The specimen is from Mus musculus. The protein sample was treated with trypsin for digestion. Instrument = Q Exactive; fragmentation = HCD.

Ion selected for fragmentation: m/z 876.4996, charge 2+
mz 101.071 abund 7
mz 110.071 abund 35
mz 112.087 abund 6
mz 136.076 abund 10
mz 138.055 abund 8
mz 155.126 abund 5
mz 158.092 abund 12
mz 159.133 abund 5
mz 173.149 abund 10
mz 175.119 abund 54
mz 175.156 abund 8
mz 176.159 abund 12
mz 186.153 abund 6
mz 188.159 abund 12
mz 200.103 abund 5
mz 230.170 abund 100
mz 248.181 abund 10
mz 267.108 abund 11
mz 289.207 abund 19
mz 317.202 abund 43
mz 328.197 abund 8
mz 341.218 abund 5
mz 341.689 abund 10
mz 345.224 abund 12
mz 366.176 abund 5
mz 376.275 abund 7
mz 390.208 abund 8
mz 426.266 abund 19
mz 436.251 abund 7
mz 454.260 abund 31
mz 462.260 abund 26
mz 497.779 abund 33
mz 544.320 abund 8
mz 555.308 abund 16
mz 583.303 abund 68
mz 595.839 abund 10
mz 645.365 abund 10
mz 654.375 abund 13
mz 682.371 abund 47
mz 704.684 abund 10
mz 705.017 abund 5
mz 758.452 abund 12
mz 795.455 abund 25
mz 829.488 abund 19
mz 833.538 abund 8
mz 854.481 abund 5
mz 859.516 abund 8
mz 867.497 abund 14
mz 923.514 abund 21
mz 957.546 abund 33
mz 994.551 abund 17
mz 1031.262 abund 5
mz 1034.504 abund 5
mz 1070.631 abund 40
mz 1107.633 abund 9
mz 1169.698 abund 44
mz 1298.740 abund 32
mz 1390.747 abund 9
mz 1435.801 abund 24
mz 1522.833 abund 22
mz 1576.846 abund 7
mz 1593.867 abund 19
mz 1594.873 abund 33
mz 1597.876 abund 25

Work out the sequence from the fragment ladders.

The neutral mass calculated from the precursor m/z 876.4996 and charge 2+ is 1750.985 Da.

The y series goes from the C-terminus, and its starting value is water plus a proton (19.018):
y1 175.119: +156.101 = R
y3 345.224: +170.105 = tentatively A + V, or G + L/I, order unknown
y5 544.320: +199.096 = tentatively A + Q, order unknown
y6 645.365: +101.045 = T
y7 758.452: +113.087 = L/I
y8 829.488: +71.036 = A
y9 957.546: +128.058 = Q
y10 1070.631: +113.085 = L/I
y11 1169.698: +99.067 = V
y12 1298.740: +129.042 = E
y13 1435.801: +137.061 = H
MH+ minus the last y ion: 316.19 = S with the terminal +229.16

The b ions, taken from the N-terminus, build up from a proton (1.007):
b1 317.202: +316.195 = S with the terminal +229.16
b2 454.260: +137.058 = H
b3 583.303: +129.043 = E
b4 682.371: +99.068 = V
b5 795.455: +113.084 = L/I
b6 923.514: +128.059 = Q
b7 994.551: +71.037 = A
b8 1107.633: +113.082 = L/I

Sequence with mass gaps: [+229.1629]-SHEVLQALT[199.096 Da][170.105 Da]R. Any L could be I.

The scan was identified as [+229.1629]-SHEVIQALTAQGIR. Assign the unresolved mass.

The gap of 199.096 is AQ, calculated 199.096.
The gap of 170.105 is GI, calculated 170.106.
The peptide's calculated mass is 1750.989 Da.

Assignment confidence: 99%
Assignments: 230.17: whole tag; 583.30: b3; 175.12: y1; 682.37: b4; 1169.70: y11; 317.20: b1; 1070.63: y10; 110.07: immonium H; 497.78: b7 2+; 957.55: y9; 1298.74: y12; 454.26: b2; 795.46: b5; 1435.80: y13; 923.51: b6; 426.27: a2; 829.49: y8; 289.21: a1; 994.55: b7; 555.31: a3; 867.50: prec-H2O 2+; 654.38: a4; 758.45: y7; 158.09: y1-NH3; 345.22: y3; 267.11: int(HE); 645.37: y6; 595.84: b9-H2O 2+; 1390.75: b11-NH3; 1107.63: b8; 544.32: y5; 328.20: y3-NH3; 101.07: immonium Q; 436.25: b2-H2O; 112.09: immonium R-NH3; 341.22: int(VIQ); 366.18: int(HEV); 200.10: int(QA)